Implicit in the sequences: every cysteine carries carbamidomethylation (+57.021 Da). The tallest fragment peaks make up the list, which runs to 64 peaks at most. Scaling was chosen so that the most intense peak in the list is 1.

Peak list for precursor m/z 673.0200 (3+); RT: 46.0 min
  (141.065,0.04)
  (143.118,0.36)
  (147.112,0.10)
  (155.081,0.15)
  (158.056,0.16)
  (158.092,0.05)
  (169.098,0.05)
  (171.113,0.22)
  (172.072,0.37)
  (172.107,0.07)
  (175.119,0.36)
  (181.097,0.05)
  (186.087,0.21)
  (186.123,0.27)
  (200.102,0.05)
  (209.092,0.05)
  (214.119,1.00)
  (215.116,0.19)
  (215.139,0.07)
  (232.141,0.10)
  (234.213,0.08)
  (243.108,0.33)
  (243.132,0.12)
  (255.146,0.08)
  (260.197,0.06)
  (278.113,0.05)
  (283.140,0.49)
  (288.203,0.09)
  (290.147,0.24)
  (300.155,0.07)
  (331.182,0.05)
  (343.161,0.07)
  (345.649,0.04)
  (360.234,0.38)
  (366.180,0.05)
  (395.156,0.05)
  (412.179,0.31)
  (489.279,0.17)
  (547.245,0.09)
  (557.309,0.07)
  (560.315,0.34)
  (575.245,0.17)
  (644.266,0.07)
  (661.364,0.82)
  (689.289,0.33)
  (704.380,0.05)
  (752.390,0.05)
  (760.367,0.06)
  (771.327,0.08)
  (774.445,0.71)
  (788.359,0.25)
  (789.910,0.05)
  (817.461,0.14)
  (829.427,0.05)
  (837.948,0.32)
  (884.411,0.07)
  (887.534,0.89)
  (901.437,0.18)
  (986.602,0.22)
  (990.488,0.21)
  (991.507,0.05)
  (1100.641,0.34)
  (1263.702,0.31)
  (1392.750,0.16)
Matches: {"(+43.01)-GLEPGQEYNVLLTAEKGR": 0.99}
PTMs: carbamylation on the N-terminus
Chemical formula: C87H141N25O30
Theoretical neutral mass: 2016.0276 Da
Matched intensity: 66%
Cleavages seen: 14 of 17
Protein: Tenascin (TNC, P24821)
Fragment ions: PG internal = 155.081, y1-NH3+ = 158.092, y3-NH3++ = 172.107, y1+ = 175.119, GQ internal = 186.087, a2+ = 186.123, b2+ = 214.119, y2-NH3+ = 215.116, LT internal = 215.139, y2+ = 232.141, YN internal = 278.113, PGQ internal = 283.140, y6++ = 331.182, b3+ = 343.161, y3+ = 360.234, y4+ = 489.279, y5+ = 560.315, PGQEY internal = 575.245, y6+ = 661.364, PGQEYN internal = 689.289, y13-NH3++ = 752.390, y7+ = 774.445, y15-NH3++ = 829.427, y15++ = 837.948, y8+ = 887.534, y9+ = 986.602, y10+ = 1100.641, y11+ = 1263.702, y12+ = 1392.750

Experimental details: The sample under study is from Homo sapiens. The sample: material: lung tissue; clinical group: lung squamous cell carcinoma tumor; method: label-free LC-MS/MS, Q Exactive, basic reversed-phase fractionation; fraction: bRPLC fraction 03. Proteins were subjected to digestion with trypsin. These are HCD spectra.